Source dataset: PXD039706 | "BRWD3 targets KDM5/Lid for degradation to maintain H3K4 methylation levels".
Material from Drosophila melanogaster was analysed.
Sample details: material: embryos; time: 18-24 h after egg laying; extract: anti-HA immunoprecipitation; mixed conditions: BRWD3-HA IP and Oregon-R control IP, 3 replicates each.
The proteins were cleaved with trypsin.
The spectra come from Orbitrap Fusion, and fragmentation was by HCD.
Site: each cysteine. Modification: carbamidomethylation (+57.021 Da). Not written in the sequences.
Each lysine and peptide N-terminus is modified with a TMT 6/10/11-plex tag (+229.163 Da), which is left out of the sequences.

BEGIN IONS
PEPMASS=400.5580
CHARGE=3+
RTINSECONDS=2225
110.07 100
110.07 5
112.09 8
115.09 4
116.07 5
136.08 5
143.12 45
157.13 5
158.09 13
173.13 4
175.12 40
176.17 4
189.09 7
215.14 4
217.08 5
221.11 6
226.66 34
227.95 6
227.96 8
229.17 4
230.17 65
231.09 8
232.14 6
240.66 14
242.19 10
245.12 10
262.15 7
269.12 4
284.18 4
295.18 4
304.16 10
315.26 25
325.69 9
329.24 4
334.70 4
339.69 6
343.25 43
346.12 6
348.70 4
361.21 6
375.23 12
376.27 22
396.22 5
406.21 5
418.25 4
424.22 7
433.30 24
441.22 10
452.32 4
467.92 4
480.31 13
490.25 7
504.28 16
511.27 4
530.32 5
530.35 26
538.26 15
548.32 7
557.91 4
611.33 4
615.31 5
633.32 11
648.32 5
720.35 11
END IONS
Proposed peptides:
1) IHSEELSR (prob. 99%)
Formula: C48[13C]4H87N14[15N]O17; Share of listed intensity explained: 54%; Backbone bonds with an ion: 7 of 7; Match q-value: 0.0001; Measured neutral mass: 1198.652 Da; Order not fixed by the main ion series: none
Annotated peaks: {"y1": 175.12, "y2": 262.15, "y3": 375.23, "y4": 504.28, "y5": 633.32, "y6": 720.35, "b1": 343.25, "b2": 480.31, "b2(2+)": 240.66, "b3(2+)": 284.18, "b4(2+)": 348.70, "y1-NH3": 158.09, "y2-NH3": 245.12, "y5-H2O": 615.31, "b4-H2O(2+)": 339.69, "a1": 315.26, "a2": 452.32, "int SE-CO": 189.09, "int SE": 217.08, "int SEE": 346.12, "imm. H": 110.07, "imm. R-NH3": 112.09, "cleaved tag": 230.17}